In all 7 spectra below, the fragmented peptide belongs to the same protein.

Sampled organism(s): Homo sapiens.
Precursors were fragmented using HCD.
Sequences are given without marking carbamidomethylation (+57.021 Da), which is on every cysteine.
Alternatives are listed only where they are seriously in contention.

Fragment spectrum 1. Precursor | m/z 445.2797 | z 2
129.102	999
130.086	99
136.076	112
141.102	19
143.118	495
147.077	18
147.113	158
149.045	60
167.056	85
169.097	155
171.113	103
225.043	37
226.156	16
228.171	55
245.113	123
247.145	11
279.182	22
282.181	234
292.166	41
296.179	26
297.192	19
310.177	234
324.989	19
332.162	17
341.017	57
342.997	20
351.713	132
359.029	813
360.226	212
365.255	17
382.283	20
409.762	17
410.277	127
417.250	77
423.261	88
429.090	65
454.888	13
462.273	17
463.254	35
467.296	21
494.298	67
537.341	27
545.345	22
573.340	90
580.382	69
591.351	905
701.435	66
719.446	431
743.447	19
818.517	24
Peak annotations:
| m/z | ion |
|---|---|
| 147.113 | y1 |
| 310.177 | y2 |
| 423.261 | y3 |
| 494.298 | y4 |
| 591.351 | y5 |
| 296.179 | y5 2+ |
| 719.446 | y6 |
| 360.226 | y6 2+ |
| 818.517 | y7 |
| 409.762 | y7 2+ |
| 171.113 | b2 |
| 467.296 | b5 |
| 580.382 | b6 |
| 743.447 | b7 |
| 129.102 | y1-H2O |
| 130.086 | y1-NH3 |
| 292.166 | y2-H2O |
| 351.713 | y6-NH3 2+ |
| 282.181 | b3-NH3 |
| 143.118 | a2 |
| 141.102 | internal PA-CO |
| 169.097 | internal PA |
| 226.156 | internal KP |
| 228.171 | internal VK |
| 297.192 | internal KPA |
| 410.277 | internal KPAI |
| 136.076 | Y immonium |
Call: AVKPAIYK (99%)

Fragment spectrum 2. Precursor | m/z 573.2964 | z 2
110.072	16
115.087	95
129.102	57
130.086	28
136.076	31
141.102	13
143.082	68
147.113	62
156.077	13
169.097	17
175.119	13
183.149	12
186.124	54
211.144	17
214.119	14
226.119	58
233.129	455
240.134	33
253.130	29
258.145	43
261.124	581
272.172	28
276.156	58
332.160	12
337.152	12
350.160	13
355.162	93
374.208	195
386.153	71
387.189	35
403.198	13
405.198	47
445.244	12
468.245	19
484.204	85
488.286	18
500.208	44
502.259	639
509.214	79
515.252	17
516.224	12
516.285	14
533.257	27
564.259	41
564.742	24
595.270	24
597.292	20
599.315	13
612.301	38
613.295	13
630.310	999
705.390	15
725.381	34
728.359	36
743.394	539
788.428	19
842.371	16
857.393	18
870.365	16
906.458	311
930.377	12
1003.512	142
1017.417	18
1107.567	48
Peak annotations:
| m/z | ion |
|---|---|
| 147.113 | y1 |
| 276.156 | y2 |
| 405.198 | y3 |
| 533.257 | y4 |
| 630.310 | y5 |
| 743.394 | y6 |
| 906.458 | y7 |
| 1003.512 | y8 |
| 502.259 | y8 2+ |
| 143.082 | b2 |
| 240.134 | b3 |
| 403.198 | b4 |
| 516.285 | b5 |
| 129.102 | y1-H2O |
| 130.086 | y1-NH3 |
| 258.145 | y2-H2O |
| 387.189 | y3-H2O |
| 515.252 | y4-H2O |
| 612.301 | y5-H2O |
| 725.381 | y6-H2O |
| 115.087 | a2 |
| 488.286 | a5 |
| 141.102 | internal AP-CO |
| 169.097 | internal AP |
| 183.149 | internal LP-CO |
| 211.144 | internal LP |
| 226.119 | internal PQ |
| 233.129 | internal PY-CO |
| 261.124 | internal PY |
| 332.160 | internal APY |
| 337.152 | internal PQE-H2O |
| 355.162 | internal PQE |
| 374.208 | internal PYL |
| 445.244 | internal APYL |
| 468.245 | internal LPQE |
| 484.204 | internal PQEE |
| 599.315 | internal PYLPQ |
| 728.359 | internal PYLPQE |
| 136.076 | Y immonium |
Call: AAPYLPQEEK (99%)

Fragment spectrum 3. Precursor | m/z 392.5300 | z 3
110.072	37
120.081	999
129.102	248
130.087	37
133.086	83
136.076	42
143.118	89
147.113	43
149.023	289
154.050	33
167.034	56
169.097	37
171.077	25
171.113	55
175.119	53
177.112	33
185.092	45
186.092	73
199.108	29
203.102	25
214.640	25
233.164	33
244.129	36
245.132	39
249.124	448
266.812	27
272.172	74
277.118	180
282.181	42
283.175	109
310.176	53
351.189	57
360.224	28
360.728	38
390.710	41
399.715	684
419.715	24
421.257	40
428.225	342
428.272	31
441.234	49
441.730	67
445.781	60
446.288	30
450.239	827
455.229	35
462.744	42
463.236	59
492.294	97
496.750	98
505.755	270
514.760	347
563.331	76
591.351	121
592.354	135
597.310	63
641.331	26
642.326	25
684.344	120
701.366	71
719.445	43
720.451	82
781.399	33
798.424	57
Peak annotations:
| m/z | ion |
|---|---|
| 175.119 | y1 |
| 272.172 | y2 |
| 428.272 | y3 |
| 214.640 | y3 2+ |
| 701.366 | y6 |
| 351.189 | y6 2+ |
| 798.424 | y7 |
| 399.715 | y7 2+ |
| 266.812 | y7 3+ |
| 450.239 | y8 2+ |
| 514.760 | y9 2+ |
| 277.118 | b2 |
| 597.310 | y5-NH3 |
| 684.344 | y6-NH3 |
| 781.399 | y7-NH3 |
| 390.710 | y7-H2O 2+ |
| 441.234 | y8-H2O 2+ |
| 441.730 | y8-NH3 2+ |
| 505.755 | y9-H2O 2+ |
| 249.124 | a2 |
| 171.113 | internal TP-CO |
| 185.092 | internal PS |
| 199.108 | internal TP |
| 120.081 | F immonium |
Call: FETPSGERPR (90%)

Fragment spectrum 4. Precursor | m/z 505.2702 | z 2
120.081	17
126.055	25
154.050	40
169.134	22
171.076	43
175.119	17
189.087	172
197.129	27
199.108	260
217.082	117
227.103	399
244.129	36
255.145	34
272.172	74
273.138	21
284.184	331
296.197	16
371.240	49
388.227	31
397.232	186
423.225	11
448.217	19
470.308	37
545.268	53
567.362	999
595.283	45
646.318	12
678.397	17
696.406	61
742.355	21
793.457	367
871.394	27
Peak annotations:
| m/z | ion |
|---|---|
| 175.119 | y1 |
| 272.172 | y2 |
| 371.240 | y3 |
| 470.308 | y4 |
| 567.362 | y5 |
| 284.184 | y5 2+ |
| 696.406 | y6 |
| 793.457 | y7 |
| 397.232 | y7 2+ |
| 217.082 | b2 |
| 255.145 | y2-NH3 |
| 678.397 | y6-H2O |
| 388.227 | y7-H2O 2+ |
| 189.087 | a2 |
| 169.134 | internal PV-CO |
| 197.129 | internal PV |
| 199.108 | internal EP-CO |
| 227.103 | internal EP |
| 296.197 | internal PVV |
| 423.225 | internal PEPV |
Call: SEPEPVVPR (99%)
Further peaks fit a co-eluting peptide: RPPEDFETPSGER (3+, m/z 506.24): y4 448.217, y5 545.268, b5 595.283, y6 646.318, b6 742.355, b7 871.394

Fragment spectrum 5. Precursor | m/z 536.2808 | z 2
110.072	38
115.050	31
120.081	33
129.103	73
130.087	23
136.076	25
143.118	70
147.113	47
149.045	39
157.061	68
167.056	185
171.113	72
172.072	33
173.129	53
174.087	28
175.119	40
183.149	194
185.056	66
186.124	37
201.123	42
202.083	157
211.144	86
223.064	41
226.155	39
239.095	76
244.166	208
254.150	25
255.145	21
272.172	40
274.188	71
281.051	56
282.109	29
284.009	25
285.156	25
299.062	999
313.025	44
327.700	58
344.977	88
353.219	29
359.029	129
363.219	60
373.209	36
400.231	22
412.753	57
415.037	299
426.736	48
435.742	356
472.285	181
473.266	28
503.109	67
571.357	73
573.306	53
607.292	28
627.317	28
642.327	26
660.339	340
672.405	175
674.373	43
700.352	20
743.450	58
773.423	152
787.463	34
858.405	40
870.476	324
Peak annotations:
| m/z | ion |
|---|---|
| 147.113 | y1 |
| 244.166 | y2 |
| 573.306 | y5 |
| 660.339 | y6 |
| 773.423 | y7 |
| 870.476 | y8 |
| 435.742 | y8 2+ |
| 202.083 | b2 |
| 129.103 | y1-H2O |
| 130.087 | y1-NH3 |
| 226.155 | y2-H2O |
| 642.327 | y6-H2O |
| 426.736 | y8-H2O 2+ |
| 185.056 | b2-NH3 |
| 282.109 | b3-NH3 |
| 174.087 | a2 |
| 627.317 | internal PLSTPM |
Call: SNPLSTPMPK (99%)

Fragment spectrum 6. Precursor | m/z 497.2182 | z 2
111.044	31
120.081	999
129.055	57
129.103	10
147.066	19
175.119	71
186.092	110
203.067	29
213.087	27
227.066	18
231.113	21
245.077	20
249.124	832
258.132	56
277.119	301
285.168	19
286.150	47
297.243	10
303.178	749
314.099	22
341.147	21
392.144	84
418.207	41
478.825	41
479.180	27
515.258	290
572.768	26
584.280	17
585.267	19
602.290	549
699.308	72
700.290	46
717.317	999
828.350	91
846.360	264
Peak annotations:
| m/z | ion |
|---|---|
| 175.119 | y1 |
| 303.178 | y2 |
| 418.207 | y3 |
| 515.258 | y4 |
| 258.132 | y4 2+ |
| 602.290 | y5 |
| 717.317 | y6 |
| 846.360 | y7 |
| 277.119 | b2 |
| 392.144 | b3 |
| 479.180 | b4 |
| 285.168 | y2-H2O |
| 286.150 | y2-NH3 |
| 584.280 | y5-H2O |
| 585.267 | y5-NH3 |
| 699.308 | y6-H2O |
| 700.290 | y6-NH3 |
| 828.350 | y7-H2O |
| 249.124 | a2 |
| 203.067 | internal DS |
| 213.087 | internal PD |
| 227.066 | internal ED-H2O |
| 245.077 | internal ED |
| 341.147 | internal PDQ |
| 120.081 | F immonium |
Call: FEDSPDQR (99%)

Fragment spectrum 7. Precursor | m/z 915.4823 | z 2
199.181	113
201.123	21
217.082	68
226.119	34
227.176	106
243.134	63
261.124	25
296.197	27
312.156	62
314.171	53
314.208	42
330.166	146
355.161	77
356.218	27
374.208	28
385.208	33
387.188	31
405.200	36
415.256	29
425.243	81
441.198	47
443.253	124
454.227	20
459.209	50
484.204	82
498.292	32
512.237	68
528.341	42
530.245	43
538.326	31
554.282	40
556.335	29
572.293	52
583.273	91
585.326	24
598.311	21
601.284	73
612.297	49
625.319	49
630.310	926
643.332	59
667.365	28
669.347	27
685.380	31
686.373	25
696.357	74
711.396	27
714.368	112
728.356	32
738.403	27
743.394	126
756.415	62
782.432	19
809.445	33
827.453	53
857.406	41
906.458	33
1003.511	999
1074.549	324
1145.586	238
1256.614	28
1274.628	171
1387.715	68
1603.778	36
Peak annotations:
| m/z | ion |
|---|---|
| 405.200 | y3 |
| 630.310 | y5 |
| 743.394 | y6 |
| 906.458 | y7 |
| 1003.511 | y8 |
| 1074.549 | y9 |
| 1145.586 | y10 |
| 1274.628 | y11 |
| 1387.715 | y12 |
| 1603.778 | y14 |
| 227.176 | b2 |
| 314.208 | b3 |
| 443.253 | b4 |
| 556.335 | b5 |
| 685.380 | b6 |
| 756.415 | b7 |
| 827.453 | b8 |
| 387.188 | y3-H2O |
| 612.297 | y5-H2O |
| 1256.614 | y11-H2O |
| 296.197 | b3-H2O |
| 425.243 | b4-H2O |
| 538.326 | b5-H2O |
| 667.365 | b6-H2O |
| 738.403 | b7-H2O |
| 809.445 | b8-H2O |
| 199.181 | a2 |
| 415.256 | a4 |
| 528.341 | a5 |
| 201.123 | internal LS |
| 217.082 | internal SE |
| 226.119 | internal PQ |
| 243.134 | internal EL |
| 261.124 | internal PY |
| 312.156 | internal LSE-H2O |
| 314.171 | internal LEA |
| 330.166 | internal LSE |
| 355.161 | internal PQE |
| 374.208 | internal PYL |
| 385.208 | internal LEAA |
| 459.209 | internal SELE |
| 484.204 | internal PQEE |
Call: LLSELEAAPYLPQEEK (99%)

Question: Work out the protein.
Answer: General transcription factor 3C polypeptide 2 (GTF3C2, Q8WUA4).

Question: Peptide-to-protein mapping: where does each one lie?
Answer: FEDSPDQR (60-67), SNPLSTPMPK (132-141), FETPSGERPR (175-184), SEPEPVVPR (268-276), LLSELEAAPYLPQEEK (339-354), AAPYLPQEEK (345-354), AVKPAIYK (527-534).

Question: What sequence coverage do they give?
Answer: 61 of 911 residues; coverage 7%.